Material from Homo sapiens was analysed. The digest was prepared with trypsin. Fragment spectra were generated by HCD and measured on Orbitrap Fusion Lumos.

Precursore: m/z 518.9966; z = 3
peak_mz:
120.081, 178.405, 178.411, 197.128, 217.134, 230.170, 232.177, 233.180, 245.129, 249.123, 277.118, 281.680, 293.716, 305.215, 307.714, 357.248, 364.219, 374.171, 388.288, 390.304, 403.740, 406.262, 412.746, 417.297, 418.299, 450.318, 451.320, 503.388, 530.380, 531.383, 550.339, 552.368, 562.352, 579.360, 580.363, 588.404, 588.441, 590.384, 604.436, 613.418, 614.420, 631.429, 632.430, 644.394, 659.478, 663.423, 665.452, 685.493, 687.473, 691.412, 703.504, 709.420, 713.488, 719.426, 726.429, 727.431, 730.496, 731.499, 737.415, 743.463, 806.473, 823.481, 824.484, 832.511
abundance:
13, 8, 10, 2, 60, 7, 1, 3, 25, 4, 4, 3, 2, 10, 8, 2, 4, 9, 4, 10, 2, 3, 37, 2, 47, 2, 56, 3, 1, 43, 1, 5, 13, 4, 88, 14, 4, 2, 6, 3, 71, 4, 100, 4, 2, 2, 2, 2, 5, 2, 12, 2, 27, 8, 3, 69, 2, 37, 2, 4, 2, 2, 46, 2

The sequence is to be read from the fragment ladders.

Since the precursor at m/z 518.9966 has charge 3+, its neutral mass is 1553.968 Da.

y ladder as read from the C-terminus, with water plus a proton (19.018) as the base:
y1 451.320: +432.302 = K(+304.21)
y2 580.363: +129.043 = E
y3 727.431: +147.068 = F
y4 824.484: +97.053 = P
Gap from the last y ion to MH+: 730.49 = a stretch of undetermined residues

b series from the N-terminal end, starting value H+ (1.007):
b1 418.299: +417.292 = L/I with the terminal +304.21
b2 531.383: +113.084 = L/I
b3 632.430: +101.047 = T
b4 731.499: +99.069 = V

The matching peptide is [+304.2071]-LLTVPFEK[+304.2071]; 1553.968 Da is its calculated mass. The mass differences alone cannot distinguish L from I.

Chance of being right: 0.99
Peak identities:
- imm(F), 120.081
- int. VP, 197.128
- int. PF-28, 217.134
- int. PF, 245.129
- int. FE-28, 249.123
- int. FE, 277.118
- y2-18(2+), 281.680
- whole tag, 305.215
- y3(2+), 364.219
- int. PFE, 374.171
- a1, 390.304
- y4-18(2+), 403.740
- y4(2+), 412.746
- b1, 418.299
- y1, 451.320
- a2, 503.388
- b2, 531.383
- y2-18, 562.352
- y2, 580.363
- a3, 604.436
- b3-18, 614.420
- b3, 632.430
- a4, 703.504
- y3-18, 709.420
- b4-18, 713.488
- y3, 727.431
- b4, 731.499
- y4-18, 806.473
- y4, 824.484